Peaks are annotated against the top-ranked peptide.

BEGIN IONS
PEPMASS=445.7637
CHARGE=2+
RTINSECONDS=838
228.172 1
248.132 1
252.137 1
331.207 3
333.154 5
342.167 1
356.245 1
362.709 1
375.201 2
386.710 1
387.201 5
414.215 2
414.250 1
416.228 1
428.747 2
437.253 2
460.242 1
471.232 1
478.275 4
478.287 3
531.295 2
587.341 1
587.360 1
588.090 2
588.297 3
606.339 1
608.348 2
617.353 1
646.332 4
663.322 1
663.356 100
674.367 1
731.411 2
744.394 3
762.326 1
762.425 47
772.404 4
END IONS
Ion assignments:
331.207 → y3 +VGR
478.275 → y4 +F
606.339 → y5 +Q
663.356 → y6 +G
762.425 → y7 +V
228.172 → b2 +KV
646.332 → y6-NH3
437.253 → precursor-NH3^2
333.154 → internal GQF
375.201 → internal QFV
Peptide: KVGQFVGR
How sure: 0.99
PTMs: none
Chemical formula: C40H67N13O10
Matched intensity: 78%
Backbone bonds with an ion: 5 of 7
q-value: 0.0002
Neutral mass: 889.513 Da
Order taken from the database: V6-R8

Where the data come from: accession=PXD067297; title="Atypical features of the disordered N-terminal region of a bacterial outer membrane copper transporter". Species of origin: Caulobacter vibrioides NA1000. Experimental condition: strain: NA1000; medium: PYE. The peptides come from proteins digested with trypsin. Acquisition was done on timsTOF Pro.